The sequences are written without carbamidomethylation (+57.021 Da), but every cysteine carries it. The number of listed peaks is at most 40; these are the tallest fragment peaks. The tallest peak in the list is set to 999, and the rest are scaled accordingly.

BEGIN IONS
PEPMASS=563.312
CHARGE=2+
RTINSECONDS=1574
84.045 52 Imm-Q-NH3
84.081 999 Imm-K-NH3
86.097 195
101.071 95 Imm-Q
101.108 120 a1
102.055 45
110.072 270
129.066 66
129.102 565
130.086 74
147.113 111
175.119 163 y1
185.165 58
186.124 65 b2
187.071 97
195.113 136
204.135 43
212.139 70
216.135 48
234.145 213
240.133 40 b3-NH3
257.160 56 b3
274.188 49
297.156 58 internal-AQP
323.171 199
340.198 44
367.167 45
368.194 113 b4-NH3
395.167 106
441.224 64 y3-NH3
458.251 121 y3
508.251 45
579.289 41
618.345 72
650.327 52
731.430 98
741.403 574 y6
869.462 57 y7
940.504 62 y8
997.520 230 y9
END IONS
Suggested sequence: KGAQPSVPWR (confidence 99%)
Formula: C51H80N16O13
Theoretical neutral mass: 1124.6091 Da
Bonds covered: 6 of 9
Species: Escherichia coli
Neutral mass: 1124.609 Da
Likely also present: DAAHLAALESK/2 at m/z 563.30, with y1 147.11 | b2 187.07 | y2 234.15 | b4 395.17 | b5 508.25 | b6 579.29 | y6 618.35 | b7 650.33 | y7 731.43

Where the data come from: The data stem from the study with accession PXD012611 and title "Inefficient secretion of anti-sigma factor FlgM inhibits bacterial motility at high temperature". organism=Escherichia coli. The sample: run type: fraction series; material: cells; pool: peptides of all growth temperatures (37°C and 42°C); extract: high pH reversed-phase peptide fraction. Digestion of the proteins employed trypsin. Measured on Q Exactive.